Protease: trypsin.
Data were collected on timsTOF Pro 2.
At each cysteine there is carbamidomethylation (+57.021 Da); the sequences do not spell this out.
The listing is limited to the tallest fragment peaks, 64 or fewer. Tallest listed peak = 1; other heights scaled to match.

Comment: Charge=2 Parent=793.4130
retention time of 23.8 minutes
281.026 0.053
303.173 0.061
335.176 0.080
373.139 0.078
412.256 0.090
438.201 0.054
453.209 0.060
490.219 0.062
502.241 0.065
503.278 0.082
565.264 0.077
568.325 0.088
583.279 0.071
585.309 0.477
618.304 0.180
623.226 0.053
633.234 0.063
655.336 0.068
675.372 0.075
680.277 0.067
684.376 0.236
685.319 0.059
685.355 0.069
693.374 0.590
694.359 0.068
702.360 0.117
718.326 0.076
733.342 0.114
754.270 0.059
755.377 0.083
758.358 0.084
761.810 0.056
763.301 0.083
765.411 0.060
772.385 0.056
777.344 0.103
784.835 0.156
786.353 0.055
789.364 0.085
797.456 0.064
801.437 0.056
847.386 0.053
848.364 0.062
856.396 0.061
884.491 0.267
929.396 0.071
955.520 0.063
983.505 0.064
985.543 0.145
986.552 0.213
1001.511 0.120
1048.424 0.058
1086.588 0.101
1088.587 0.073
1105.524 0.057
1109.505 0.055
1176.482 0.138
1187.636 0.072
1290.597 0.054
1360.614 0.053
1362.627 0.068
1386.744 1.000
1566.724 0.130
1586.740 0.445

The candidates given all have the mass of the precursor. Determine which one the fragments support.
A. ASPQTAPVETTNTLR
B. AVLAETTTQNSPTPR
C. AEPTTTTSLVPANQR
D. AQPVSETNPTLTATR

C, peptide AEPTTTTSLVPANQR.

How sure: very high, 99%
Peaks accounted for: 303.17 [y2] | 583.28 [b6-H2O] | 585.31 [y5] | 684.38 [y6] | 693.37 [y13^2+] | 789.36 [b8] | 797.46 [y7] | 884.49 [y8] | 983.51 [b10-H2O] | 985.54 [y9] | 1001.51 [b10] | 1086.59 [y10] | 1187.64 [y11]